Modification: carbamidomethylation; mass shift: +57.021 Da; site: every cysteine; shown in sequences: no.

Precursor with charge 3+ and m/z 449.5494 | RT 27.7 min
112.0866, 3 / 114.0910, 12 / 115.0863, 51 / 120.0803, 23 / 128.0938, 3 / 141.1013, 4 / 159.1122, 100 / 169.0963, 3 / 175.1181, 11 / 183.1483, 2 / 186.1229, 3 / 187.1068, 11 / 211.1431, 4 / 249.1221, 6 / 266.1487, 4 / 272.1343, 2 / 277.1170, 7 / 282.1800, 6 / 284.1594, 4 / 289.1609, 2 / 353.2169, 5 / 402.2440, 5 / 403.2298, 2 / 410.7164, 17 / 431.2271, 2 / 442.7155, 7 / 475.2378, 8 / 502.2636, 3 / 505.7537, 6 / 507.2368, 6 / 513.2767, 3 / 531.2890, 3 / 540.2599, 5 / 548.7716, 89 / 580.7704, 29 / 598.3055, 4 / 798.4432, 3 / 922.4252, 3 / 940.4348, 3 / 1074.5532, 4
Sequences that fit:
- SVFEIAM(+15.99)ELNR + a sodium ion in place of a proton (+21.982 Da) (site open)	fairly high
Source protein: Lipoamide acyltransferase component of branched-chain alpha-keto acid dehydrogenase complex, mitochondrial (Dbt, P53395); Location: 366-376; Organism: Mus musculus; Observed mass: 1345.626 Da
Peak annotations:
112.0866, 3 = immonium R-NH3 / 114.0910, 12 = ? / 115.0863, 51 = ? / 120.0803, 23 = immonium F / 128.0938, 3 = ? / 141.1013, 4 = ? / 159.1122, 100 = a2 / 169.0963, 3 = b2-H2O / 175.1181, 11 = y1 / 183.1483, 2 = ? / 186.1229, 3 = ? / 187.1068, 11 = b2 / 211.1431, 4 = ? / 249.1221, 6 = ? / 266.1487, 4 = y4^2+ / 272.1343, 2 = y2-NH3 / 277.1170, 7 = ? / 282.1800, 6 = ? / 284.1594, 4 = ? / 289.1609, 2 = y2 / 353.2169, 5 = ? / 402.2440, 5 = y3 / 403.2298, 2 = ? / 410.7164, 17 = ? / 431.2271, 2 = ? / 442.7155, 7 = ? / 475.2378, 8 = y8-CH4SO^2+ / 502.2636, 3 = ? / 505.7537, 6 = ? / 507.2368, 6 = y8^2+ / 513.2767, 3 = y4-H2O / 531.2890, 3 = y4 / 540.2599, 5 = ? / 548.7716, 89 = y9-CH4SO^2+ / 580.7704, 29 = y9^2+ / 598.3055, 4 = ? / 798.4432, 3 = y7-CH4SO / 922.4252, 3 = ? / 940.4348, 3 = ? / 1074.5532, 4 = ?

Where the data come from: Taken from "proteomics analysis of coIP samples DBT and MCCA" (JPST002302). organism=Mus musculus. Protease for the digest: trypsin. Recorded with HCD fragmentation (instrument: Q Exactive).